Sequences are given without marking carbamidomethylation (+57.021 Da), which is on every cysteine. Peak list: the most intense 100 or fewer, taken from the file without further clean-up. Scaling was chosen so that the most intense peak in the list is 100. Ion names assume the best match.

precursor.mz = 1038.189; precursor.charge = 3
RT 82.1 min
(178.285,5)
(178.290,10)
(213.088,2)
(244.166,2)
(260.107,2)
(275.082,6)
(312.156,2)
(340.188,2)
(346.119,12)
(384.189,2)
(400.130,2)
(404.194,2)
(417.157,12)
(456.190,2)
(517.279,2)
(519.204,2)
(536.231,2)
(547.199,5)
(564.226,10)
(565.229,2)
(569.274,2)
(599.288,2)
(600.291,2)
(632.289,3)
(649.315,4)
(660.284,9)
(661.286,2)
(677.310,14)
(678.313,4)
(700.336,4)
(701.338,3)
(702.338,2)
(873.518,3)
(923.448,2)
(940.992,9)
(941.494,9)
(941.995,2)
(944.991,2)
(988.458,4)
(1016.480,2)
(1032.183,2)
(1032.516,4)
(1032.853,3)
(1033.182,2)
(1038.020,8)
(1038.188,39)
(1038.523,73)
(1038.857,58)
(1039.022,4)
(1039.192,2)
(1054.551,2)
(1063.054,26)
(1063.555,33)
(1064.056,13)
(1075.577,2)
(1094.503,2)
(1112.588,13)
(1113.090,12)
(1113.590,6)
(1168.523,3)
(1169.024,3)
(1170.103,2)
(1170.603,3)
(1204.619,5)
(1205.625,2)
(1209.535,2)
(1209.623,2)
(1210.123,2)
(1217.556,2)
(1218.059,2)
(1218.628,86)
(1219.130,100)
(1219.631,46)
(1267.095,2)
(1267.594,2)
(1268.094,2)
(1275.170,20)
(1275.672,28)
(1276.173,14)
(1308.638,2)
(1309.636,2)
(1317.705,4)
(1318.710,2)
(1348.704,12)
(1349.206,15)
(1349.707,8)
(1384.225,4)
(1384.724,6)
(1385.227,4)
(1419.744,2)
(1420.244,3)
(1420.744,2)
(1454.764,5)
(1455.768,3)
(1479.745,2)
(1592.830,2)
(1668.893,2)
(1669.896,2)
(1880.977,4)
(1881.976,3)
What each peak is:
  873.52 y9
  1075.58 y11 +SD
  1204.62 y12 +E
  1317.71 y13 +L
  1454.76 y14 +H
  1668.89 y16 +TL
  1880.98 y18 +PD
  940.99 y18²⁺
  1063.05 y20²⁺ +PF
  1112.59 y21²⁺ +V
  1170.10 y22²⁺ +D
  1218.63 y23²⁺ +P
  1275.17 y24²⁺ +L
  1348.70 y25²⁺ +F
  1384.23 y26²⁺ +A
  1419.74 y27²⁺ +A
  275.08 b2 +CN
  346.12 b3 +A
  417.16 b4 +A
  564.23 b5 +F
  677.31 b6 +L
  988.46 b9 +PDV
  1209.62 y23-H2O²⁺
  400.13 b4-NH3
  547.20 b5-NH3
  660.28 b6-NH3
  536.23 a5
  649.32 a6
  1032.18 precursor-H2O³⁺
  1032.52 precursor-NH3³⁺
  1038.19 precursor³⁺
  213.09 internal PD
  312.16 internal PDV
  404.19 internal NAAF
  565.23 b5 isotope
  661.29 b6-NH3 isotope
  678.31 b6 isotope
  941.49 y18²⁺ isotope
  942.00 y18²⁺ 2nd isotope
  1032.85 precursor-NH3³⁺ isotope
  1033.18 precursor-NH3³⁺ 2nd isotope
  1038.52 precursor³⁺ isotope
  1038.86 precursor³⁺ 2nd isotope
  1039.19 precursor³⁺ 3rd isotope
  1063.56 y20²⁺ isotope
  1064.06 y20²⁺ 2nd isotope
  1113.09 y21²⁺ isotope
  1113.59 y21²⁺ 2nd isotope
  1170.60 y22²⁺ isotope
  1205.63 y12 isotope
  1210.12 y23-H2O²⁺ isotope
  1219.13 y23²⁺ isotope
  1219.63 y23²⁺ 2nd isotope
  1275.67 y24²⁺ isotope
  1276.17 y24²⁺ 2nd isotope
  1318.71 y13 isotope
  1349.21 y25²⁺ isotope
  1349.71 y25²⁺ 2nd isotope
  1384.72 y26²⁺ isotope
  1385.23 y26²⁺ 2nd isotope
  1420.24 y27²⁺ isotope
  1420.74 y27²⁺ 2nd isotope
  1455.77 y14 isotope
  1669.90 y16 isotope
  1881.98 y18 isotope
Likeliest peptide: CNAAFLPDVPFPDTLHLESDLATALAASR (99%)
Modified residues: only the fixed ones
Elemental formula: C138H214N36O44S
Monoisotopic mass: 3111.5335 Da
Source protein: Glycerol-3-phosphate dehydrogenase [NAD(P)+] (gpsA, P0A6S9)
Observed mass: 3111.545 Da
Order taken from the database: C1-N2, P10-F11, P12-D13, T14-L15, S19-D20, L21-R29

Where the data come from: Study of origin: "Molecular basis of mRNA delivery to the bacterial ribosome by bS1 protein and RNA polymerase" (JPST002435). Sample organism: Escherichia coli. The sample: fraction: peptide SEC fraction 6. The proteins underwent trypsin digestion. The mass spectrometer used was Orbitrap Fusion Lumos, with HCD as the fragmentation method.